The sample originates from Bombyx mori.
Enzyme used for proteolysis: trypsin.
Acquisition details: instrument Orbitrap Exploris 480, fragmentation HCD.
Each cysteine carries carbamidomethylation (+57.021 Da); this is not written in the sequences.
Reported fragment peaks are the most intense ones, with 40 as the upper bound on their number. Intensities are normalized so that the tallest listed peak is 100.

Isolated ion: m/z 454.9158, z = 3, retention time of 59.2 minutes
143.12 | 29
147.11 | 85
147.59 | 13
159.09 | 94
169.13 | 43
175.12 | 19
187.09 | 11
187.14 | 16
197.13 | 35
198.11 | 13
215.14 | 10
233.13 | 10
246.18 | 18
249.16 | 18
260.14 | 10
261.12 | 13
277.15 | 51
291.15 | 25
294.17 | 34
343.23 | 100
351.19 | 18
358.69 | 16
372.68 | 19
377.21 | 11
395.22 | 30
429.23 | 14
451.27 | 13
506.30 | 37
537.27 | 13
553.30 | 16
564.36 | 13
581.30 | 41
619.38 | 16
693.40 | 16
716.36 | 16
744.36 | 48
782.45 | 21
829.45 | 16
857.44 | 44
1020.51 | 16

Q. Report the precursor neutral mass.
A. It comes to 1361.726 Da, via (m/z − 1.00728) × 3.

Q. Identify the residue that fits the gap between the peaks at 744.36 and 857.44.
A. The distance between the peaks is 113.08, which fits the residue mass of leucine or isoleucine (L/I), 113.08.

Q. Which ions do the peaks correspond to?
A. y1+ at 147.11 | y2+ at 246.18 | y3+ at 343.23 | y4+ at 506.30 | y5+ at 619.38 | y6+ at 782.45 | b2+ at 294.17 | b2++ at 147.59 | b3+ at 395.22 | b3++ at 198.11 | b4+ at 581.30 | b4++ at 291.15 | b5+ at 744.36 | b5++ at 372.68 | b6+ at 857.44 | b6++ at 429.23 | b7+ at 1020.51 | b3-H2O+ at 377.21 | a4+ at 553.30 | a5+ at 716.36 | a6+ at 829.45 | int PV-CO at 169.13 | int PV at 197.13 | int YP-CO at 233.13 | int YL-CO at 249.16 | int YP at 261.12 | int YL at 277.15 | int YLYP at 537.27 | immonium W at 159.09

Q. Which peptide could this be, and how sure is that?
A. RHTWYLYPVK
Assignment confidence: very strong, 99%
Runners-up: nothing close

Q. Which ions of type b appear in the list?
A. b2, b3, b4, b5, b6 and b7.